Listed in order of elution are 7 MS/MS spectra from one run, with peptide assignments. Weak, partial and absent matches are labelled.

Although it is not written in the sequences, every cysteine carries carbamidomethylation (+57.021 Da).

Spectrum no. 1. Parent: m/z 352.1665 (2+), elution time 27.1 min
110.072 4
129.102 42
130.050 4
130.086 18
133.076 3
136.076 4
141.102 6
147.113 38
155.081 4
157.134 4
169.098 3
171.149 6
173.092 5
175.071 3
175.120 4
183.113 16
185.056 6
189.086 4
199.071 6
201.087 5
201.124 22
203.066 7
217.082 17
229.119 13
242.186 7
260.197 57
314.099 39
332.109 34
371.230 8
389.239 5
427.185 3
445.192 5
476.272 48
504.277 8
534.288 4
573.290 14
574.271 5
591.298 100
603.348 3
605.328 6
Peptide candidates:
- ESAGDPK | likely, 75%
- anything else | long shot, 25%
Peak identities:
129.10  y1-H2O+
147.11  y1+
130.09  y1-NH3+
217.08  b2+
199.07  b2-H2O+
189.09  a2+

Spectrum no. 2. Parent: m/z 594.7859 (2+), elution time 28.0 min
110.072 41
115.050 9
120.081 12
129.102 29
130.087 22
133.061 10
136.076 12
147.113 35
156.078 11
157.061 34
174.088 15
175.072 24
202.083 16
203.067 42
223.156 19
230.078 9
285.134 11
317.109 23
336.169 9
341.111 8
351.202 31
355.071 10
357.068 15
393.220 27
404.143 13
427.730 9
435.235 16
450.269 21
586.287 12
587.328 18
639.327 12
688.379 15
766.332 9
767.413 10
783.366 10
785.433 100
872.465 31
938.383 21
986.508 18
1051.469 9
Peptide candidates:
- SDNSPTHVGFK | near certain, 99%
Peak identities:
785.43  y7+
203.07  b2+
110.07  immonium H
147.11  y1+
872.47  y8+
351.20  y3+
129.10  y1-H2O+
393.22  y7++
175.07  a2+
317.11  b3+
130.09  y1-NH3+
450.27  y4+
986.51  y9+
587.33  y5+
202.08  int NS
435.24  int PTHV
688.38  y6+
174.09  int NS-CO
404.14  b4+
120.08  immonium F
639.33  int PTHVGF
767.41  y7-H2O+
230.08  int DN
336.17  int PTH
427.73  y8-H2O++

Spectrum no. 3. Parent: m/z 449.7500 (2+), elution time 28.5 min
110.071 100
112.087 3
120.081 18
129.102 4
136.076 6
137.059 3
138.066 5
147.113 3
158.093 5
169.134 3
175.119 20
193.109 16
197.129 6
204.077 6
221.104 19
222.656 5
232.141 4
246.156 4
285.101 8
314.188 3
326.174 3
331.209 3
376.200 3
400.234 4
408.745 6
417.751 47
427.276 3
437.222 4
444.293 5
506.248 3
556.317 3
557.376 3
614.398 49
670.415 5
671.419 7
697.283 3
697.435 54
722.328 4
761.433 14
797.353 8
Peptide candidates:
- HM[+15.9949]GLLVGR | near certain, 99%
Peak identities:
110.07  immonium H
697.44  y7-CH4SO+
614.40  y6+
417.75  precursor-CH4SO++
175.12  y1+
221.10  b2-CH4SO+
761.43  y7+
285.10  b2+
158.09  y1-NH3+
444.29  y4+
232.14  y2+
557.38  y5+
112.09  immonium R-NH3
331.21  y3+

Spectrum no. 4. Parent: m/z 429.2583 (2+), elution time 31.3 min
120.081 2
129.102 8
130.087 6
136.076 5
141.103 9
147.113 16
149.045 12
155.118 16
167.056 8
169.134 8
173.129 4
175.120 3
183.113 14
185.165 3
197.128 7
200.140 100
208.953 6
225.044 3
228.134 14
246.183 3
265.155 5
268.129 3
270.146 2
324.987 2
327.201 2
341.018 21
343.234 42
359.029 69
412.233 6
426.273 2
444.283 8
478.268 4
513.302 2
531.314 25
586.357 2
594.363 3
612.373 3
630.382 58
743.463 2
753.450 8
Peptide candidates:
- NIVSTPVK | near certain, 99%
Peak identities:
200.14  a2+
630.38  y6+
343.23  y3+
531.31  y5+
147.11  y1+
228.13  b2+
129.10  y1-H2O+
444.28  y4+
169.13  int PV-CO
197.13  int PV
130.09  y1-NH3+
246.18  y2+
612.37  y6-H2O+
426.27  y4-H2O+
327.20  b3+
743.46  y7+
513.30  y5-H2O+

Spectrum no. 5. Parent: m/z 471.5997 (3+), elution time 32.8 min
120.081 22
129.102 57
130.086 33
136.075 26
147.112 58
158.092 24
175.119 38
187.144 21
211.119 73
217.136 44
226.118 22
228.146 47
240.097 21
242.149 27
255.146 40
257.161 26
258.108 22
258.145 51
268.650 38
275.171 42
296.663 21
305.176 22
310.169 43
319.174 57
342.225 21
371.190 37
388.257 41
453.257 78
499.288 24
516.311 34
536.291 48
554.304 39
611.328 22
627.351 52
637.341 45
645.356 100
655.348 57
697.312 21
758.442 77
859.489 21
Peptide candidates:
- NAALREELDLLR | likely, 75%
- NAALRELEDLLR | long shot, 15%
Two adjacent residues could be the other way round.
Peak identities, assuming the first:
758.44  y6+
655.35  b6+
319.17  b6-H2O++
637.34  b6-H2O+
255.15  b5-NH3++
554.30  b10-H2O++
175.12  y1+
516.31  y4+
158.09  a2+
499.29  y4-NH3+
611.33  b11-NH3++
240.10  b3-NH3+

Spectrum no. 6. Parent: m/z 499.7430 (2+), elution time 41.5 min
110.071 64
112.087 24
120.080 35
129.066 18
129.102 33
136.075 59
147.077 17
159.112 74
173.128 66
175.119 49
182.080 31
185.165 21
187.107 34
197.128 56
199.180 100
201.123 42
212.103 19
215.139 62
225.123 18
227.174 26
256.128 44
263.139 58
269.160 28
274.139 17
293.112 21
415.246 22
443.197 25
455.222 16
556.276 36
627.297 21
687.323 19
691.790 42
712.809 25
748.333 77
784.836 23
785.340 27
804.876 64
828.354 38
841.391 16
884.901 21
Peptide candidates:
- ELEATDAHL | very likely, 90%
Peak identities:
110.07  immonium H
215.14  a2+
556.28  y5+
269.16  y2+
225.12  b2-H2O+
455.22  y4+

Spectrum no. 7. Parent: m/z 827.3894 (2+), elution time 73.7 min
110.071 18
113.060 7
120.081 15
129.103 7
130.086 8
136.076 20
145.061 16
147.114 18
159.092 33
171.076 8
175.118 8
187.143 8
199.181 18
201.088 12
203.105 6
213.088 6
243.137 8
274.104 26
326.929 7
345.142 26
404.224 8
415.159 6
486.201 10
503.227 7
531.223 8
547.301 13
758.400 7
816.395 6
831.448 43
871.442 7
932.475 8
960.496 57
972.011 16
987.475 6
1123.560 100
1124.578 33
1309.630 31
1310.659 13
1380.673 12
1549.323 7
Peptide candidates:
- SGEAWYEGNLGAMLR | near certain, 99%
Peak identities:
1123.56  y10+
960.50  y9+
831.45  y8+
159.09  immonium W
1309.63  y11+
274.10  b3+
345.14  b4+
136.08  immonium Y
145.06  b2+
547.30  y5+
1380.67  y12+
201.09  int EA
175.12  y1+
531.22  b5+
503.23  a5+

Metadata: The sample was prepared from Homo sapiens. Kidney biopsies from children and adults with idiopathic nephrotic syndrome, classified as minimal change disease or focal segmental glomerulosclerosis across three age groups, were laser-microdissected into glomeruli and tubulointerstitium and analysed by label-free proteomics. The aim was to find proteomic patterns related to histological pattern and age. Sample conditions: material: laser-microdissected kidney biopsy tissue (FFPE); clinical group: idiopathic nephrotic syndrome. Digestion of the proteins employed trypsin. The instrument in this experiment was Orbitrap Exploris 480; ions were fragmented by HCD.